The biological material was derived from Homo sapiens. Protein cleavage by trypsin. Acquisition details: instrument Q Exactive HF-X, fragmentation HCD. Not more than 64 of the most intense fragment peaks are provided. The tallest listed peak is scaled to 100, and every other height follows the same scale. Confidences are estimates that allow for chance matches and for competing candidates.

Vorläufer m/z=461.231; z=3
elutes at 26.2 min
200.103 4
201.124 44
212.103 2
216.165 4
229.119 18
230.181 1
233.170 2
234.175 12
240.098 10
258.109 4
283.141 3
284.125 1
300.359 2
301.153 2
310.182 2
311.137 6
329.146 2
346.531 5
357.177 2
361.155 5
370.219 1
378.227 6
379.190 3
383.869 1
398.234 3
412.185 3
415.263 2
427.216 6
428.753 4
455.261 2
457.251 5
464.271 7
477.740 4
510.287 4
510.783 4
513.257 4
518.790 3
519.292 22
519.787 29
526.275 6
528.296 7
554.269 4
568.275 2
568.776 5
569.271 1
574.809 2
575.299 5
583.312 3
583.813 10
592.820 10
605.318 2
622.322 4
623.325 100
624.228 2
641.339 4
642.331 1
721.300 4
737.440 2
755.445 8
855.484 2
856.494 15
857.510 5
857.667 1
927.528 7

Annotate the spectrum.
310.18 = y2 +ER[+6.0201], 457.25 = y3 +F, 721.30 = y5 +PS[+79.9663], 361.16 = y5^2+, 427.22 = y6^2+ +K[+4.0251], 477.74 = y7^2+ +T, 513.26 = y8^2+ +A, 229.12 = b2 +VE, 357.18 = b3 +Q, 526.28 = y4-H3PO4, 623.33 = y5-H3PO4, 755.45 = y6-H3PO4, 378.23 = y6-H3PO4^2+, 856.49 = y7-H3PO4, 428.75 = y7-H3PO4^2+, 927.53 = y8-H3PO4, 464.27 = y8-H3PO4^2+, 528.30 = y9-H3PO4^2+, 568.78 = y9-NH3^2+, 592.82 = y10-H3PO4^2+, 201.12 = a2, 200.10 = QA internal, 216.17 = TK[+4.0251]-H2O internal, 230.18 = K[+4.0251]P internal, 234.18 = TK[+4.0251] internal, 240.10 = EQ-H2O internal, 258.11 = EQ internal, 283.14 = QAT-H2O internal, 301.15 = QAT internal, 311.14 = EQA-H2O internal, 329.15 = EQA internal

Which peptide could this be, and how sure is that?
VEQATK[+4.0251]PS[+79.9663]FER[+6.0201] (almost certain)